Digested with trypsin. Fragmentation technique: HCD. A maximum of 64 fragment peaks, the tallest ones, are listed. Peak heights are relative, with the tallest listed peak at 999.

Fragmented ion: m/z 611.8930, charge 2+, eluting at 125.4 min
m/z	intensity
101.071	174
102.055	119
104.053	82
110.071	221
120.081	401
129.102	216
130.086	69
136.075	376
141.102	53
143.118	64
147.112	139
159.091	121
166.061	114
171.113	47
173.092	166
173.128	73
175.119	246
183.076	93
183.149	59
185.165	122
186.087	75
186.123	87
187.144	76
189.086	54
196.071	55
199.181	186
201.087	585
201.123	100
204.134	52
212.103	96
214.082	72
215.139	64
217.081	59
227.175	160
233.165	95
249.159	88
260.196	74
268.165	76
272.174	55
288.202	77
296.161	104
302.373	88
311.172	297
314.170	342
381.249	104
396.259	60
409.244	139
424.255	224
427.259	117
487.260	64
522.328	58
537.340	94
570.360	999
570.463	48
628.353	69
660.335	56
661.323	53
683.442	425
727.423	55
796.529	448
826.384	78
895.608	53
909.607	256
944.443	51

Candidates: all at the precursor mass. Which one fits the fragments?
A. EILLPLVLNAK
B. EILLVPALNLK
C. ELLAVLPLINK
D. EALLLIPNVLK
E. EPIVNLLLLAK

Best fit: D

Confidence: firm, 99%
Identified fragments:
102.055,a1
129.102,y1-H2O
130.086,y1-NH3
147.112,y1
173.092,a2
183.076,b2-H2O
199.181,internal LL-CO
201.087,b2
212.103,internal PN
227.175,internal LL
260.196,y2
296.161,b3-H2O
311.172,internal PNV
314.170,b3
409.244,b4-H2O
424.255,internal IPNV
427.259,b4
522.328,b5-H2O
570.360,y5
683.442,y6
796.529,y7
909.607,y8